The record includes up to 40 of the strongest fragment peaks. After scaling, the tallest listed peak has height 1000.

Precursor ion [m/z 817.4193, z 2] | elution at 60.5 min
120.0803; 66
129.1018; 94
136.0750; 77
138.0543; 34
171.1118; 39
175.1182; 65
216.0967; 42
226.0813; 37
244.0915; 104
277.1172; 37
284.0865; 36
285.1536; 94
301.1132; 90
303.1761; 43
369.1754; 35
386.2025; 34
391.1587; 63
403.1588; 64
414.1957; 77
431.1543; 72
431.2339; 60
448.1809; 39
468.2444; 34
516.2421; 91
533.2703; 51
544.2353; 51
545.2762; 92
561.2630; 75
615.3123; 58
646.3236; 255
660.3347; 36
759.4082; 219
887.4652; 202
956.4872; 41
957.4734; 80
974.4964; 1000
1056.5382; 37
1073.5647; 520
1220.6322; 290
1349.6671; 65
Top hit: LGNEFVSQLTNQQR [0.99]
Elemental formula: C69H112N22O24; Monoisotopic mass: 1632.8220 Da; Backbone bonds with an ion: 12 of 13; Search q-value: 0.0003; Species: Homo sapiens; Measured neutral mass: 1632.824 Da; Order not shown by the fragments: L1-G2
Fragment annotation: 120.08 (imm F); 171.11 (b2); 175.12 (y1); 216.10 (int. SQ); 226.08 (int. NE-18); 244.09 (int. NE); 277.12 (int. EF); 285.15 (b3); 301.11 (int. GNE); 303.18 (y2); 386.20 (a4); 391.16 (int. NEF); 414.20 (b4); 431.23 (y3); 448.18 (int. GNEF); 533.27 (a5); 544.24 (b5-17); 545.28 (y4); 561.26 (b5); 646.32 (y5); 660.33 (b6); 759.41 (y6); 887.47 (y7); 956.49 (y8-18); 957.47 (y8-17); 974.50 (y8); 1056.54 (y9-17); 1073.56 (y9); 1220.63 (y10); 1349.67 (y11)

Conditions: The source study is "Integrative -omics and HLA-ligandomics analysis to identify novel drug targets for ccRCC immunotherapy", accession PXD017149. Source organism: Homo sapiens. The sample: material: tumor tissue; clinical group: clear cell renal cell carcinoma; extract: HLA class II peptides (Tü39 and L243 immunoprecipitation). Digestion enzyme: none used. Note that the data were acquired on LTQ Orbitrap with HCD fragmentation.